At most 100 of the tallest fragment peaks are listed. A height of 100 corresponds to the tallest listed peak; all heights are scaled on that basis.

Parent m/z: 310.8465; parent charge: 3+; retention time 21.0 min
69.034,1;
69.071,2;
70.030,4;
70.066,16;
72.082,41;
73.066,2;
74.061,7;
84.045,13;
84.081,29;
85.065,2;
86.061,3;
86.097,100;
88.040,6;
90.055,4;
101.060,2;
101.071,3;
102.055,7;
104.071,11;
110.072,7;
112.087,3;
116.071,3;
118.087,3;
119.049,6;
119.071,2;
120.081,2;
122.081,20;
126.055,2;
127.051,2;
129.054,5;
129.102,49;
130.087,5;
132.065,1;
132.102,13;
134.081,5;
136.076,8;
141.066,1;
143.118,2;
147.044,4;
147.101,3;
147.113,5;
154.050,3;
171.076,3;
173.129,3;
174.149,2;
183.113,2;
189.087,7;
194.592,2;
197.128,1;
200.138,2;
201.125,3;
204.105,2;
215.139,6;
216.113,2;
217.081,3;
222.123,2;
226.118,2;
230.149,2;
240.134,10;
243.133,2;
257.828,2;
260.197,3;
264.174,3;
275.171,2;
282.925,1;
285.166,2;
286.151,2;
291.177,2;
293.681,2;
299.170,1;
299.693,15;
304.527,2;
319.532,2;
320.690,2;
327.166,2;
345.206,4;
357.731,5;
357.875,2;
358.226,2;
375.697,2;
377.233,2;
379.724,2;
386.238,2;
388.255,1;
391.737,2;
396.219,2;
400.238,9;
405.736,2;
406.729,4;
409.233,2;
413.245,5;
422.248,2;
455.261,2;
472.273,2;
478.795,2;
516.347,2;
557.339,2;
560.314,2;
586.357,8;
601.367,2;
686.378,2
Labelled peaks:
132.102: y1
260.197: y2
586.357: y5
293.681: y5^2+
357.731: y6^2+
422.248: y7^2+
217.081: b2
472.273: y4-NH3
285.166: y5-NH3^2+
413.245: y7-H2O^2+
327.166: b3-H2O
189.087: a2
455.261: KPQT internal
70.066: imm P
74.061: imm T
84.045: imm E-H2O
84.081: imm K-NH3
86.097: imm L/I
101.071: imm Q
102.055: imm E
Rank 1: SEKPQTKL
Assignment confidence: 99%
Mods: none
Precursor error: -0.6 ppm
Matched intensity: 40%
Bond coverage: 5 of 7
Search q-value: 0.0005
Precursor neutral mass: 929.518 Da

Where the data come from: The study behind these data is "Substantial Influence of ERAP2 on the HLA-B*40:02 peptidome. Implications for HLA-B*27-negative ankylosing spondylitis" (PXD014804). organism=Homo sapiens. The peptides under study were measured in the absence of a protease digestion step. The instrument was Q Exactive, and the fragmentation method was HCD.